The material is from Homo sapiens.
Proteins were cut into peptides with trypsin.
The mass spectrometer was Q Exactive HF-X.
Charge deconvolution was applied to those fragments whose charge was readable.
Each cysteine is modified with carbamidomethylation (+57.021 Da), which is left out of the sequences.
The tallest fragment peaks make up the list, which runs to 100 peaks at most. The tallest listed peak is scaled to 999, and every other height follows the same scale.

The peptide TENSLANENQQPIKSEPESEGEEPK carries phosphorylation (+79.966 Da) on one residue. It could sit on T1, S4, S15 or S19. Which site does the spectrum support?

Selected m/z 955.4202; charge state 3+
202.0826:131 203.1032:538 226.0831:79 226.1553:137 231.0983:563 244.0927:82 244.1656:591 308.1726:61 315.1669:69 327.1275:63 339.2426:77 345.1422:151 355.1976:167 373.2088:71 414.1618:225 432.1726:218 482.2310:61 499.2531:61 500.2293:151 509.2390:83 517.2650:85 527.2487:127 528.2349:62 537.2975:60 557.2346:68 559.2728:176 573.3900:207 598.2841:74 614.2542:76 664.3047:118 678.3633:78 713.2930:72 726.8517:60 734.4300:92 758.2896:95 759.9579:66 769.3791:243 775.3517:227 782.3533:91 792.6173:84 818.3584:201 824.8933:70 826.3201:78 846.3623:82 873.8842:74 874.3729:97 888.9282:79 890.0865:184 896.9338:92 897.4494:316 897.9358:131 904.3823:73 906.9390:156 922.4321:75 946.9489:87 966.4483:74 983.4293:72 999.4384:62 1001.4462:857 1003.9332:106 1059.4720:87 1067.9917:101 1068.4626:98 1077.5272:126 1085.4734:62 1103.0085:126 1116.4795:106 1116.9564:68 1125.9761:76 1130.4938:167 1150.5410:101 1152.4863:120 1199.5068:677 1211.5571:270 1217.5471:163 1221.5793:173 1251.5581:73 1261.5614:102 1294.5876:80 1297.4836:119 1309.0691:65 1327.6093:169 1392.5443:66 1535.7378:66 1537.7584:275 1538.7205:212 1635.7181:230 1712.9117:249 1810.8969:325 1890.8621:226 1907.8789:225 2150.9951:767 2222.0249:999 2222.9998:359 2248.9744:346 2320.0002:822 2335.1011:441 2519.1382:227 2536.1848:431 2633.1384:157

The modification must be on S15, not on S19, to fit y7 at 775.3517, y9 at 1001.4462 and y10 at 1130.4938. Putting the modification on S15 matches y14 at 1635.7181, y19 at 2248.9744 and y20 at 2320.0002; putting it on S4 does not. A modification at S15 accounts for b2 at 231.0983, y19 at 2248.9744 and y20 at 2320.0002, whereas one at T1 does not. The position is S15, as in TENSLANENQQPIKS(+79.97)EPESEGEEPK.

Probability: 99%
Ion assignments:
- y2, 244.1656
- y3, 373.2088
- y5, 559.2728
- y7, 775.3517
- y8, 904.3823
- y9, 1001.4462
- y10, 1130.4938
- y11, 1297.4836
- y12++, 713.2930
- y14, 1635.7181
- y14++, 818.3584
- y19, 2248.9744
- y20, 2320.0002
- b2, 231.0983
- b3, 345.1422
- b4, 432.1726
- y2-H2O, 226.1553
- y3-H2O, 355.1976
- y9-H2O, 983.4293
- y10-NH3++, 557.2346
- y11-H3PO4, 1199.5068
- y12-H3PO4, 1327.6093
- y12-H3PO4++, 664.3047
- y14-H3PO4++, 769.3791
- y15-NH3++, 873.8842
- y19-H3PO4, 2150.9951
- y19-NH3++, 1116.4795
- y20-H3PO4, 2222.0249
- y21-H3PO4, 2335.1011
- y22-H2O++, 1251.5581
- y23-H3PO4, 2536.1848
- y23-NH3++, 1309.0691
- b3-H2O, 327.1275
- b4-H2O, 414.1618
- b5-H2O, 527.2487
- b5-NH3, 528.2349
- b6-H2O, 598.2841
- a2, 203.1032
- int(NS), 202.0826
- int(EN-H2O), 226.0831
- int(EN), 244.0927
- int(NSL), 315.1669